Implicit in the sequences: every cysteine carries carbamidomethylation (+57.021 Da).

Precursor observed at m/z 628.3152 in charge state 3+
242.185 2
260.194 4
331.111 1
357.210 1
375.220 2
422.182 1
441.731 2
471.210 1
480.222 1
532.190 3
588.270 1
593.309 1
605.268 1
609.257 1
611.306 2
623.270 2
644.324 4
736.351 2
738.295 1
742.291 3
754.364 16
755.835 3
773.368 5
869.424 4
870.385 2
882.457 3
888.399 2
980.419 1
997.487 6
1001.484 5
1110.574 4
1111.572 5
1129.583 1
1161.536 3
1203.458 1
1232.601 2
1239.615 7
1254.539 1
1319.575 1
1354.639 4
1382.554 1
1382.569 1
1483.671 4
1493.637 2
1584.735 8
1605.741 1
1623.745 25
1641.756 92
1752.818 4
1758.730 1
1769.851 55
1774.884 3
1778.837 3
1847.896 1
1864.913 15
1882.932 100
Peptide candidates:
* LKGTEDELDKYSEDLK - near certain, 99%
Elemental formula: C81H131N19O32
Calculated monoisotopic mass: 1881.9208 Da
Error: +1.6 ppm
Bond coverage: 12 of 15
Protein match: Isoform 2 of Tropomyosin alpha-4 chain (TPM4, P67936-2)
Position in protein: 50-65
Peak labels:
y2	260.194
y3	375.220
y6	754.364
y7	882.457
y7(2+)	441.731
y8	997.487
y9	1110.574
y10	1239.615
y11	1354.639
y12	1483.671
y13	1584.735
y14	1641.756
y15	1769.851
b2	242.185
b6	644.324
b7	773.368
b9	1001.484
b10	1129.583
b14	1623.745
y3-H2O	357.210
y6-H2O	736.351
y10-H2O(2+)	611.306
y15-NH3	1752.818
b8-NH3	869.424
b10-H2O	1111.572
b14-H2O	1605.741
parent	1882.932

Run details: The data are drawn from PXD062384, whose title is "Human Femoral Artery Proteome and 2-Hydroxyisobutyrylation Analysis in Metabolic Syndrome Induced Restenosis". Organism: Homo sapiens. Cleavage enzyme: trypsin. Acquisition instrument: timsTOF Pro. Fragment m/z values are singly charged equivalents where a charge could be assigned, and as recorded otherwise.